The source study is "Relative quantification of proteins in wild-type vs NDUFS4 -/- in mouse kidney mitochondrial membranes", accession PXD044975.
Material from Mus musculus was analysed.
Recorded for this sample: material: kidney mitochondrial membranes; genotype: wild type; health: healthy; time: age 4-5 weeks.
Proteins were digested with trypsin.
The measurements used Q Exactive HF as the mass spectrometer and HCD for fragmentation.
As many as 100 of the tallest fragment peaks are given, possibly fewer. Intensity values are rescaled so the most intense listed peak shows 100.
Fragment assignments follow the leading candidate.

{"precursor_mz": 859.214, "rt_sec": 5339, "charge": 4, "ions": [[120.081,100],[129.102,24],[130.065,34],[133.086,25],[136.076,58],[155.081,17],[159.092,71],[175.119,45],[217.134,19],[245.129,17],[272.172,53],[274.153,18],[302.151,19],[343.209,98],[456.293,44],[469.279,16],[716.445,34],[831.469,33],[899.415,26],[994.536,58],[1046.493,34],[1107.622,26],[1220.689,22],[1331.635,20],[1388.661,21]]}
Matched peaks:
| m/z | ion |
|---|---|
| 175.12 | y1 +R |
| 272.17 | y2 +P |
| 343.21 | y3 +A |
| 456.29 | y4 +L |
| 716.45 | y6 +FI |
| 831.47 | y7 +D |
| 994.54 | y8 +Y |
| 1107.62 | y9 +I |
| 899.42 | b7 |
| 1046.49 | b8 +F |
| 1331.64 | b10 +WV |
| 1388.66 | b11 +G |
| 155.08 | int(GP) |
| 217.13 | int(PF-CO) |
| 245.13 | int(PF) |
| 302.15 | int(GPF) |
| 120.08 | F immonium |
| 136.08 | Y immonium |
| 159.09 | W immonium |
Potential peptides:
1) NFSNHWIFWVGPFIGGALAVLIYDFILAPR [0.90]
Mods: none | Calculated monoisotopic mass: 3432.8176 Da | Taxon: Mus musculus | Precursor neutral mass: 3432.827 Da